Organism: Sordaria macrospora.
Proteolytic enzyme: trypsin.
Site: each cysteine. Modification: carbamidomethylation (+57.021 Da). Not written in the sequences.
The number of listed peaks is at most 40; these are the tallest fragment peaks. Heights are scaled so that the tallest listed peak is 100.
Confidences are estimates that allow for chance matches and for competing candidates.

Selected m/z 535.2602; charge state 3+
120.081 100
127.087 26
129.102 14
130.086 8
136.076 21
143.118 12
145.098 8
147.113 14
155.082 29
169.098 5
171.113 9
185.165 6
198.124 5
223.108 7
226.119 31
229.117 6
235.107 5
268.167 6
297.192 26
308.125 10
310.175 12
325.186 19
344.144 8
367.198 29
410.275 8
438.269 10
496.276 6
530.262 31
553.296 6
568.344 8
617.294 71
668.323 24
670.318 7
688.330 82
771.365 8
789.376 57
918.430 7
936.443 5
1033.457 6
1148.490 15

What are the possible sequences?
  GPAVLDDFTASYGYK, 99%

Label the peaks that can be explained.
- immonium F, 120.081
- a2, 127.087
- y1-H2O, 129.102
- y1-NH3, 130.086
- immonium Y, 136.076
- int. AV-CO, 143.118
- y1, 147.113
- b2, 155.082
- int. PA, 169.098
- int. AV, 171.113
- a3, 198.124
- b3, 226.119
- int. LD, 229.117
- int. PAV, 268.167
- a4, 297.192
- int. SYG, 308.125
- y2, 310.175
- b4, 325.186
- int. LDD, 344.144
- y3, 367.198
- a5, 410.275
- b5, 438.269
- int. PAVLD, 496.276
- y4, 530.262
- b6, 553.296
- y5, 617.294
- b7, 668.323
- y6-H2O, 670.318
- y6, 688.330
- y7-H2O, 771.365
- y7, 789.376
- y8-H2O, 918.430
- y8, 936.443
- y9-H2O, 1033.457
- y10-H2O, 1148.490

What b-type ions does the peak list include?
b2, b3, b4, b5, b6 and b7.

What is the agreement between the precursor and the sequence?
Compared with the calculated m/z (535.2595), the error amounts to +1.4 ppm.

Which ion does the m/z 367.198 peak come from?
The peak at m/z 367.198 belongs to y3, i.e. the last 3 residues (GYK), charge 1+.

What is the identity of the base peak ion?
The peak at m/z 120.081 belongs to immonium F, i.e. the immonium ion of phenylalanine.